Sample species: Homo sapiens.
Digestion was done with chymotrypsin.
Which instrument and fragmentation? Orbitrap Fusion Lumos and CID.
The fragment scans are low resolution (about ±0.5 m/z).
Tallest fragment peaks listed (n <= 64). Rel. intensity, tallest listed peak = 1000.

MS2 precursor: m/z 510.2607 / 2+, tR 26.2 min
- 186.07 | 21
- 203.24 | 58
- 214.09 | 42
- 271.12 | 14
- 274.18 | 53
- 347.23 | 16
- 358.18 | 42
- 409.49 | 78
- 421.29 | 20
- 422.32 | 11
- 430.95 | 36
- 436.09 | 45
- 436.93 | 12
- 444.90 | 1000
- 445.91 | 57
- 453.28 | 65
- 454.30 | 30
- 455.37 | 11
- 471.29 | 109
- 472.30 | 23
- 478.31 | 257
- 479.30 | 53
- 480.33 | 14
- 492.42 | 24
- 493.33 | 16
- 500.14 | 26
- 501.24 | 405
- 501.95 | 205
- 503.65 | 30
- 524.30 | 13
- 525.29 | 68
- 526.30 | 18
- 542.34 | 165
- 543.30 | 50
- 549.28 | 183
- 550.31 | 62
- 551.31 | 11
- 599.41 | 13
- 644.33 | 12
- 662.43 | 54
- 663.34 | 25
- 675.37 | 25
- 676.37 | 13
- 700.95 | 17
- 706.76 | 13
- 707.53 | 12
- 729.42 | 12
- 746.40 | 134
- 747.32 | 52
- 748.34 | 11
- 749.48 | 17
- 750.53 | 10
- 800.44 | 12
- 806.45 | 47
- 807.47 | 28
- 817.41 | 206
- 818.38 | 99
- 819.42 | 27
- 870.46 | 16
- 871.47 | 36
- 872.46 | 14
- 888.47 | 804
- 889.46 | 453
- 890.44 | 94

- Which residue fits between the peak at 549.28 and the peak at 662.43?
  For a gap of 113.15, the match is leucine or isoleucine (L/I), with residue mass 113.08.

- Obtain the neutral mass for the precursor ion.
  The m/z less the proton mass (1.00728), all multiplied by 2, is 1018.507 Da.

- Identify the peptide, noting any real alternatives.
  {"NVGSLAGM[Oxidation]AAL": "99%"}

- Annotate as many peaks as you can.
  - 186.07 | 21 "unknown"
- 203.24 | 58 "y2"
- 214.09 | 42 "b2"
- 271.12 | 14 "unknown"
- 274.18 | 53 "y3"
- 347.23 | 16 "unknown"
- 358.18 | 42 "b4"
- 409.49 | 78 "unknown"
- 421.29 | 20 "y4"
- 422.32 | 11 "unknown"
- 430.95 | 36 "unknown"
- 436.09 | 45 "unknown"
- 436.93 | 12 "unknown"
- 444.90 | 1000 "unknown"
- 445.91 | 57 "unknown"
- 453.28 | 65 "b5-H2O"
- 454.30 | 30 "unknown"
- 455.37 | 11 "unknown"
- 471.29 | 109 "b5"
- 472.30 | 23 "b5 iso1"
- 478.31 | 257 "y5"
- 479.30 | 53 "y5 iso1"
- 480.33 | 14 "unknown"
- 492.42 | 24 "unknown"
- 493.33 | 16 "unknown"
- 500.14 | 26 "unknown"
- 501.24 | 405 "precursor-H2O^2+"
- 501.95 | 205 "unknown"
- 503.65 | 30 "unknown"
- 524.30 | 13 "unknown"
- 525.29 | 68 "b6-NH3"
- 526.30 | 18 "b6-NH3 iso1"
- 542.34 | 165 "b6"
- 543.30 | 50 "b6 iso1"
- 549.28 | 183 "y6"
- 550.31 | 62 "y6 iso1"
- 551.31 | 11 "unknown"
- 599.41 | 13 "unknown"
- 644.33 | 12 "unknown"
- 662.43 | 54 "y7"
- 663.34 | 25 "y7 iso1"
- 675.37 | 25 "unknown"
- 676.37 | 13 "unknown"
- 700.95 | 17 "unknown"
- 706.76 | 13 "unknown"
- 707.53 | 12 "unknown"
- 729.42 | 12 "unknown"
- 746.40 | 134 "b8"
- 747.32 | 52 "b8 iso1"
- 748.34 | 11 "unknown"
- 749.48 | 17 "unknown"
- 750.53 | 10 "unknown"
- 800.44 | 12 "unknown"
- 806.45 | 47 "y9"
- 807.47 | 28 "y9 iso1"
- 817.41 | 206 "b9"
- 818.38 | 99 "b9 iso1"
- 819.42 | 27 "unknown"
- 870.46 | 16 "unknown"
- 871.47 | 36 "b10-NH3"
- 872.46 | 14 "b10-NH3 iso1"
- 888.47 | 804 "b10"
- 889.46 | 453 "b10 iso1"
- 890.44 | 94 "unknown"